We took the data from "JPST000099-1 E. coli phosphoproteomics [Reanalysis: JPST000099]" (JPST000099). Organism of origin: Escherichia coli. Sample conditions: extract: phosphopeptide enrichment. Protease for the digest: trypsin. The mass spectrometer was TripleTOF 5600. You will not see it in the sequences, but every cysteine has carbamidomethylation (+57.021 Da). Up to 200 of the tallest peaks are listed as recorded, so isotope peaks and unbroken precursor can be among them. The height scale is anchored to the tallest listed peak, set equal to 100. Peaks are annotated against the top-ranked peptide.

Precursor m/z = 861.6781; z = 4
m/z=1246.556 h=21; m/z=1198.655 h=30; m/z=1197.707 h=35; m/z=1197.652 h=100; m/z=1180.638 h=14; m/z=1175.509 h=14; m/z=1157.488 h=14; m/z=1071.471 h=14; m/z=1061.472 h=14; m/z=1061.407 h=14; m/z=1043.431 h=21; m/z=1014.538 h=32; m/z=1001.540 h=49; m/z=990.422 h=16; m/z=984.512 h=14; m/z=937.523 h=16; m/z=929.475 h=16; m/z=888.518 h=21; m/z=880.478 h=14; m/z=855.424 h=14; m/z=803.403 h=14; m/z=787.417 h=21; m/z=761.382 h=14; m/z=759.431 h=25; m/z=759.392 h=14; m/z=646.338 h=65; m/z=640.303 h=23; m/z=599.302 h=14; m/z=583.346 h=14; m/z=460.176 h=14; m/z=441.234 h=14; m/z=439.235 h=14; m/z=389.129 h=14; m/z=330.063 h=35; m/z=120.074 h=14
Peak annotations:
646.34 y6
759.43 y7
1001.54 y9
1197.65 y11
389.13 b4
460.18 b5
984.51 y9-NH3
1180.64 y11-NH3
1043.43 b10-H2O
1157.49 b11-NH3
439.24 internal PVNQ
1198.66 y11 M+1
Candidates: {"DGDTAQCLEALAQAGLAGFEDIPVNQLSAGQQR": "tentative, 60%"}
Precursor neutral mass: 3442.683 Da